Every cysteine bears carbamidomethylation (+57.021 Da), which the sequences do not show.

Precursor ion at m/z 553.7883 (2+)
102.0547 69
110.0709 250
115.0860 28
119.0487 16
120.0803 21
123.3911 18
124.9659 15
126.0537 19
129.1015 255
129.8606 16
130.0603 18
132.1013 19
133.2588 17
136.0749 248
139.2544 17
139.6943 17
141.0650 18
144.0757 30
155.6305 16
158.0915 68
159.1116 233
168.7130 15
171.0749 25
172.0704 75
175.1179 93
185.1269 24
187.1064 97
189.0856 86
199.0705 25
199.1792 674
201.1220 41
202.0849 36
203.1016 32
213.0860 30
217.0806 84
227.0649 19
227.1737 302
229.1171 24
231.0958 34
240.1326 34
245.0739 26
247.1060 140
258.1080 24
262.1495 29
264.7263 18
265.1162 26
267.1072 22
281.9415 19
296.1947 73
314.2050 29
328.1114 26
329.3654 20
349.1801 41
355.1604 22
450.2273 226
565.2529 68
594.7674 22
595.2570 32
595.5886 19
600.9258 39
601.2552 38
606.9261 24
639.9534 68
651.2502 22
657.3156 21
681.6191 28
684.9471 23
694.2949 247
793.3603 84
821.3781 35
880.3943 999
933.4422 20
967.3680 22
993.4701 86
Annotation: 102.0547 = imm E, 158.0915 = y1-17, 159.1116 = internal SV-28, 171.0749 = internal TS-18, 175.1179 = y1, 187.1064 = internal SV, 189.0856 = internal TS, 199.0705 = internal DT-18, 199.1792 = a2, 201.1220 = internal IS, 217.0806 = internal DT, 227.0649 = internal ED-18, 227.1737 = b2, 229.1171 = internal VE, 245.0739 = internal ED, 262.1495 = y2, 296.1947 = b3-18, 314.2050 = b3, 349.1801 = y3, 450.2273 = y4, 565.2529 = y5, 694.2949 = y6, 793.3603 = y7, 880.3943 = y8, 993.4701 = y9
Proposed peptide: IISVEDTSSR - secure, 99%
Mods: none
Molecular formula: C45H79N13O19
Monoisotopic mass: 1105.5615 Da
Explained intensity: 65%
Cleavages seen: 9 of 9
Protein match: peroxidase (bma-mlt-7, A0A0H5SIB9)
Protein positions: 130-139
Order not fixed by the main ion series: none

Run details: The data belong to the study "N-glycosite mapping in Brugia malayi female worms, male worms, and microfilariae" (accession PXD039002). Sample species: Brugia malayi. The study maps N-linked glycosylation sites across the proteome of the filarial parasite Brugia malayi at three host stages: adult female worms, adult male worms and microfilariae. Tryptic peptides were deglycosylated with PNGase F in 18O water, either without enrichment (total) or after Fbs1-GYR enrichment of N-glycopeptides. Each stage sample was a pooled lysate analysed in technical triplicate. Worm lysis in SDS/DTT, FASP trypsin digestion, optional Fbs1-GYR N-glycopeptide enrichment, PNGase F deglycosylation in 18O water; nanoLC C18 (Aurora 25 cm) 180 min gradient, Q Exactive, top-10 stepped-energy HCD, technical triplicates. Conditions of this sample: material: whole worms; time: adult female; treatment: PNGase F deglycosylation in 18O water; extract: total tryptic peptides (no enrichment). The digest was prepared with trypsin. Acquisition: HCD on Q Exactive.